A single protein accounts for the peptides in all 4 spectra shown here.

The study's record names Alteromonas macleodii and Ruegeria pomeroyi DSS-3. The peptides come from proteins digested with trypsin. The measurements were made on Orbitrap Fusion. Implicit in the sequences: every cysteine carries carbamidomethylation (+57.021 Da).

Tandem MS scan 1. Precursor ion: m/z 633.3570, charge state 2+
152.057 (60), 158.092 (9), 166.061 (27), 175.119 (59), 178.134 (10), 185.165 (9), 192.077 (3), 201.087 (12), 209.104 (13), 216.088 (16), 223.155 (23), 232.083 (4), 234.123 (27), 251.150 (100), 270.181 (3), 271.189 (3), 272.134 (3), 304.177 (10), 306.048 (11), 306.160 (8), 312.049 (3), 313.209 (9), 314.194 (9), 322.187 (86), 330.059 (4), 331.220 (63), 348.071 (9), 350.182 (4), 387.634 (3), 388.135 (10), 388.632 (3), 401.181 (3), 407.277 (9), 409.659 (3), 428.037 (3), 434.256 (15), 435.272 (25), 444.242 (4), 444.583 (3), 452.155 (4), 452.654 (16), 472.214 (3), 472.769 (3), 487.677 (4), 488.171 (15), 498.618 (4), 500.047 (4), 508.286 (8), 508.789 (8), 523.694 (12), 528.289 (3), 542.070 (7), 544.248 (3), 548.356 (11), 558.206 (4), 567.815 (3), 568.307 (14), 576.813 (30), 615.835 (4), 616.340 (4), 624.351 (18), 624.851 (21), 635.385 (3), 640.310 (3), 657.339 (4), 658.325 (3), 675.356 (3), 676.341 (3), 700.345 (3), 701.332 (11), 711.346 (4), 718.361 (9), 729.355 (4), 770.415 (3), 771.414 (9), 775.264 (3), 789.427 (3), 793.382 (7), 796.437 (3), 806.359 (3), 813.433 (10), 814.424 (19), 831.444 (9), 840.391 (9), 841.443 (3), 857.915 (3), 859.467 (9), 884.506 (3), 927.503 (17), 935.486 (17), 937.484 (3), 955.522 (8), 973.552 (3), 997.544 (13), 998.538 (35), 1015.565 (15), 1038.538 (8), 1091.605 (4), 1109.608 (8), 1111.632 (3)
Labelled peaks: y1 (175.119), y2 (331.220), y6 (718.361), y7 (831.444), y8²⁺ (472.769), y9 (1015.565), y9²⁺ (508.286), y10²⁺ (576.813), b2 (251.150), b3 (322.187), b4 (435.272), b5 (548.356), b6 (635.385), b9 (935.486), b10 (1091.605), y1-NH3 (158.092), y2-H2O (313.209), y2-NH3 (314.194), y6-H2O (700.345), y6-NH3 (701.332), y7-H2O (813.433), y7-NH3 (814.424), y8-NH3 (927.503), y9-NH3 (998.538), y10-H2O²⁺ (567.815), y10-NH3²⁺ (568.307), b3-H2O (304.177), a2 (223.155), a4 (407.277), parent-H2O²⁺ (624.351), int. HA (209.104), int. DR (272.134), y9²⁺+i (508.789), parent-H2O²⁺+i (624.851)
Peptide call: LHAILSGQDRR 99%

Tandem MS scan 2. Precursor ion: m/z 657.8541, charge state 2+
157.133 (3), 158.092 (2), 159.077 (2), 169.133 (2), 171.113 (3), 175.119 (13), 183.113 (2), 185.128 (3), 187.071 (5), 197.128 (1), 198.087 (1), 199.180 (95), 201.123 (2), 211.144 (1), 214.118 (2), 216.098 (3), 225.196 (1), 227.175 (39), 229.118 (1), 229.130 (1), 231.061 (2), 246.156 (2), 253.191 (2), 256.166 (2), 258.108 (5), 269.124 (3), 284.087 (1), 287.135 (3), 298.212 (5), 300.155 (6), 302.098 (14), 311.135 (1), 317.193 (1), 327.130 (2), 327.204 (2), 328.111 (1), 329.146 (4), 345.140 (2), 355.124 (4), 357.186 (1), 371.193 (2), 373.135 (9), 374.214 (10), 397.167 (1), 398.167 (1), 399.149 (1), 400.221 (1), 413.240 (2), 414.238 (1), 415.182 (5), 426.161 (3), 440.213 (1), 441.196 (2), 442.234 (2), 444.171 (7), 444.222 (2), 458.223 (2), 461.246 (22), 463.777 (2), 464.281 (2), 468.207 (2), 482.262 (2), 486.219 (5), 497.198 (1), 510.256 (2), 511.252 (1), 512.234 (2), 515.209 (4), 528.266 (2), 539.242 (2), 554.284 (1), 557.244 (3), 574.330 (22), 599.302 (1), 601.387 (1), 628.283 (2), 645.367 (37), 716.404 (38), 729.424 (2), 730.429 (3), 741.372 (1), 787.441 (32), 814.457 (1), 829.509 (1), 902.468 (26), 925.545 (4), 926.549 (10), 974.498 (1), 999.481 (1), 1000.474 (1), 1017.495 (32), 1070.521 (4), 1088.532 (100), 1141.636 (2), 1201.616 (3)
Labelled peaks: y1 (175.119), y2 (246.156), y3 (317.193), y4 (374.214), y5 (461.246), y6 (574.330), y7 (645.367), y8 (716.404), y9 (787.441), y10 (902.468), y11 (1017.495), y12 (1088.532), y13 (1201.616), b2 (227.175), b3 (298.212), b4 (413.240), b5 (528.266), b6 (599.302), b8 (741.372), y1-NH3 (158.092), y2-NH3 (229.130), y4-NH3 (357.186), y5-NH3 (444.222), y11-H2O (999.481), y11-NH3 (1000.474), y12-H2O (1070.521), b5-H2O (510.256), a2 (199.180), int. IA-CO (157.133), int. AD-CO (159.077), int. LS-H2O (183.113), int. IA (185.128), int. AD (187.071), int. SGA-H2O (198.087), int. LS (201.123), int. AAA (214.118), int. SGA (216.098), int. DD (231.061), int. AAL (256.166), int. DAA (258.108), int. SGAA (287.135), int. IAD (300.155), int. ADD (302.098), int. AAAL (327.204), int. DAAA (329.146), int. ADDA (373.135), int. IADD (415.182)
Peptide call: LIADDAAALSGAAR 99%

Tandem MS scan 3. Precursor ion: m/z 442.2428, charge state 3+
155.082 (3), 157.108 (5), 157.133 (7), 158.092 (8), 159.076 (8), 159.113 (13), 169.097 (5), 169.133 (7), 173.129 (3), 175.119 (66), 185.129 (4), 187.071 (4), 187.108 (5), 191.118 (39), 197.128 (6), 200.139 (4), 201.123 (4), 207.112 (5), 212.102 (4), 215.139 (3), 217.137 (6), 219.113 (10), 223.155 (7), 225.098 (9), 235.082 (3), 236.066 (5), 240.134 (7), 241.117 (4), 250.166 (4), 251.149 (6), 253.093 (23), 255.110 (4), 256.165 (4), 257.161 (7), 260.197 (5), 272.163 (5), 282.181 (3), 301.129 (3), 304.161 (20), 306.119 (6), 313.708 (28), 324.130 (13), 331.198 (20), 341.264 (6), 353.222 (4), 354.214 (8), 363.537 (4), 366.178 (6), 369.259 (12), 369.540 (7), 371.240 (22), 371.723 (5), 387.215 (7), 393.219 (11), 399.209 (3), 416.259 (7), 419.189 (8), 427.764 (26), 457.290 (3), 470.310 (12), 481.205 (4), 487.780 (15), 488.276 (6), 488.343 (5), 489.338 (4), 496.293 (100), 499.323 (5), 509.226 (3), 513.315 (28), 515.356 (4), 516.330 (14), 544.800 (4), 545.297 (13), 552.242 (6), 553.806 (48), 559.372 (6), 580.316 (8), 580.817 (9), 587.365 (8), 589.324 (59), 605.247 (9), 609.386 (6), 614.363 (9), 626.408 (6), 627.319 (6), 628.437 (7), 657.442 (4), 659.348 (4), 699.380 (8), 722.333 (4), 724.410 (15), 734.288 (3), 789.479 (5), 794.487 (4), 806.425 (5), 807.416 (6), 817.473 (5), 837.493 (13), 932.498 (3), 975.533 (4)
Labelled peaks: y1 (175.119), y3 (371.240), y4 (470.310), y5 (626.408), y5²⁺ (313.708), y7²⁺ (427.764), y8²⁺ (496.293), y8³⁺ (331.198), y9²⁺ (553.806), y9³⁺ (369.540), y10²⁺ (589.324), y10³⁺ (393.219), b2 (219.113), y1-H2O (157.108), y1-NH3 (158.092), y2-NH3 (257.161), y3-NH3 (354.214), y5-NH3 (609.386), y6-NH3 (724.410), y7-NH3 (837.493), y8-NH3²⁺ (487.780), y9-H2O²⁺ (544.800), y9-NH3²⁺ (545.297), y10-H2O²⁺ (580.316), y10-NH3²⁺ (580.817), a2 (191.118), int. AD-CO (159.076), int. VP-CO (169.133), int. AD (187.071), int. VP (197.128), int. HL-CO (223.155), int. DH-CO (225.098), int. HL (251.149), int. DH (253.093), int. ADH (324.130), int. DHL (366.178), int. DHLD (481.205)
Peptide call: FADHLDRVPVR 99%

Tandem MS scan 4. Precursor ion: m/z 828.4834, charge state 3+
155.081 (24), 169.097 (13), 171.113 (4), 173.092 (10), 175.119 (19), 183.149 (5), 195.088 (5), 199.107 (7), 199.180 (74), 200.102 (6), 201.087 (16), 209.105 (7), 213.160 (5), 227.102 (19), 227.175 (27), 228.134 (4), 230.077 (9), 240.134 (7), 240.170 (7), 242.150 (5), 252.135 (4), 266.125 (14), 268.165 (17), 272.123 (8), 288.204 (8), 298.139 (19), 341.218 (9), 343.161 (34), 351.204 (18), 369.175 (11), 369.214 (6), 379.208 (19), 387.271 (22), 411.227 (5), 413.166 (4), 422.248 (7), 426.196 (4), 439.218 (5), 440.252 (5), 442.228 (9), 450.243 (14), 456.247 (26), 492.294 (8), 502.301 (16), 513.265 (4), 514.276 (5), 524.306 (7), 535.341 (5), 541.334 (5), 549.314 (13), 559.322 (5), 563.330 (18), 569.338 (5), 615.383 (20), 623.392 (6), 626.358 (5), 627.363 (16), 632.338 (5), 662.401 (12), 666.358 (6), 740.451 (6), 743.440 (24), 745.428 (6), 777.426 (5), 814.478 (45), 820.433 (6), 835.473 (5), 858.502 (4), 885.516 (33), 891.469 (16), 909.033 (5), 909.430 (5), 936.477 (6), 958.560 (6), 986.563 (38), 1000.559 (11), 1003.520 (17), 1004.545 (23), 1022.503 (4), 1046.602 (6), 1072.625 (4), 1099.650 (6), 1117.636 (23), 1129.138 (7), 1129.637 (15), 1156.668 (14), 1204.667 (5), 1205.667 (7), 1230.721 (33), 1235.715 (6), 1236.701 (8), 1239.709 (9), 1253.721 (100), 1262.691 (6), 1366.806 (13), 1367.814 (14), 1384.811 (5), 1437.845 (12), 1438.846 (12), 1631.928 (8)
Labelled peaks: y1 (175.119), y2 (288.204), y3 (387.271), y4 (502.301), y5 (615.383), y6 (743.440), y7 (814.478), y8 (885.516), y9 (986.563), y10 (1099.650), y11 (1156.668), y12 (1253.721), y12²⁺ (627.363), y13 (1366.806), y14 (1437.845), y16 (1631.928), y22²⁺ (1129.138), b2 (227.175), b3 (341.218), b4 (456.247), b10 (1046.602), b11 (1117.636), b11²⁺ (559.322), b12 (1230.721), y12-H2O (1235.715), y12-NH3 (1236.701), b4-NH3 (439.218), a2 (199.180), int. PG (155.081), int. VA (171.113), int. TA (173.092), int. GH (195.088), int. AQ (200.102), int. HA (209.105), int. LV (213.160), int. IN (228.134), int. ND (230.077), int. QL (242.150), int. GHA (266.125), int. LPG (268.165), int. IND (343.161), int. PGLT (369.214), int. ALGH (379.208), int. PGLTA (440.252), int. NDLV (442.228), y22²⁺+i (1129.637), y13+i (1367.814), y14+i (1438.846)
Peptide call: LINDLVALGHALPGLTAAQLDVIR 99%

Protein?
Glucokinase, putative (SPO0864, Q5LV38, Ruegeria pomeroyi).

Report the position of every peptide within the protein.
LINDLVALGHALPGLTAAQLDVIR (97-120), LHAILSGQDRR (194-204), FADHLDRVPVR (277-287), LIADDAAALSGAAR (288-301).

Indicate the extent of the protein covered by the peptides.
Of the 307 residues in the protein, the peptides cover 60, or 20%.